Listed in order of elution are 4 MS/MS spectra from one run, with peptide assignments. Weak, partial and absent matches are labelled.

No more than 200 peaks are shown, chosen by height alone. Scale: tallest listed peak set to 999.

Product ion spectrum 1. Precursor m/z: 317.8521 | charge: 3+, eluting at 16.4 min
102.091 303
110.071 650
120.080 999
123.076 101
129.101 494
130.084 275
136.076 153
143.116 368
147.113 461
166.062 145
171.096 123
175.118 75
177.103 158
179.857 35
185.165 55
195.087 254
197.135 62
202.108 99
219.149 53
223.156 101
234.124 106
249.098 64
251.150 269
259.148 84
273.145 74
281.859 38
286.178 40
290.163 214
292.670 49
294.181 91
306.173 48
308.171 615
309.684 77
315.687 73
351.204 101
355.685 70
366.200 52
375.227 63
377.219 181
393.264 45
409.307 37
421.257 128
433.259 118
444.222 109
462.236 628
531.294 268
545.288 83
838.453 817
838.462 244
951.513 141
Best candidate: not identified

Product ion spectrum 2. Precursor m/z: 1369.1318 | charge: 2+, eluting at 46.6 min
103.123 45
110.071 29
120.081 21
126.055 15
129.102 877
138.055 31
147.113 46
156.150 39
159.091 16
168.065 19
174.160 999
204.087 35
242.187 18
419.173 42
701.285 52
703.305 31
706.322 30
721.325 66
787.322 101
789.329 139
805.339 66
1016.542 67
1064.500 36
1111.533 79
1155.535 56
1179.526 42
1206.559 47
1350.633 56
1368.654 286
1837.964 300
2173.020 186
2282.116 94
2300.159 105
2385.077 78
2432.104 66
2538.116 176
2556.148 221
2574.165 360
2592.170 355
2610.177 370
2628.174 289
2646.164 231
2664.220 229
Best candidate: unassigned

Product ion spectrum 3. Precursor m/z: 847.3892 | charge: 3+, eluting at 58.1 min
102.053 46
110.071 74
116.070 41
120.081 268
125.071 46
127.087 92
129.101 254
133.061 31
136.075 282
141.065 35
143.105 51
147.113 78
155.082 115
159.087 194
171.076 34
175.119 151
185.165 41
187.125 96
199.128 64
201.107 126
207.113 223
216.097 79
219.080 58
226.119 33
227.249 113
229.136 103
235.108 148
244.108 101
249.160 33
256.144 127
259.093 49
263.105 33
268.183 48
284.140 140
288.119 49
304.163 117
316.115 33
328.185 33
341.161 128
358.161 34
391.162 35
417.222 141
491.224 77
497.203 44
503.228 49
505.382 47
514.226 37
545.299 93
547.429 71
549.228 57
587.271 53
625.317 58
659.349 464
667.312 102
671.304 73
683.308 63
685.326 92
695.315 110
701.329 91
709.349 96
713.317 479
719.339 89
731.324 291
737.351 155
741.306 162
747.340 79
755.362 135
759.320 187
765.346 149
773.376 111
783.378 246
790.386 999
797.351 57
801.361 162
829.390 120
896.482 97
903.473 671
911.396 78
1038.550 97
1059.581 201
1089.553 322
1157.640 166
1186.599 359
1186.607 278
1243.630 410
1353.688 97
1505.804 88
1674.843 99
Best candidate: unknown

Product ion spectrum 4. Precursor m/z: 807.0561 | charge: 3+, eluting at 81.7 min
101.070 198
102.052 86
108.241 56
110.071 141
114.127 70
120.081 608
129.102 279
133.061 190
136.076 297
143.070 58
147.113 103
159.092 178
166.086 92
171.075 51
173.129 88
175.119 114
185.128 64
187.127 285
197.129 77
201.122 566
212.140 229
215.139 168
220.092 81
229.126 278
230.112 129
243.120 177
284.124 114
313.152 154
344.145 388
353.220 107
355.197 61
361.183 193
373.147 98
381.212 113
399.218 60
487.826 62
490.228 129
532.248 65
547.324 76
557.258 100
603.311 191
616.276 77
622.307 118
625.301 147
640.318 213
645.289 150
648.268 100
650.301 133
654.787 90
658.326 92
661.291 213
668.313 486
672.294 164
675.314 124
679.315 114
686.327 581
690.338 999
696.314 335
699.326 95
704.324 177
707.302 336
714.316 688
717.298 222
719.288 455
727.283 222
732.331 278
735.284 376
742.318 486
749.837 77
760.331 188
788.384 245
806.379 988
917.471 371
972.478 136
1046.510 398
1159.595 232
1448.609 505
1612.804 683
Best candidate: DIDVNWFNQQLENISLEGER (98%)
Ions assigned: 101.070 Imm-Q; 120.081 Imm-F; 159.092 Imm-W; 175.119 y1; 201.122 a2; 344.145 b3; 361.183 y3; 490.228 y4; 557.258 b5; 603.311 y5; 690.338 y6; 917.471 y8; 1046.510 y9; 1159.595 y10

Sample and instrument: The proteins underwent trypsin digestion.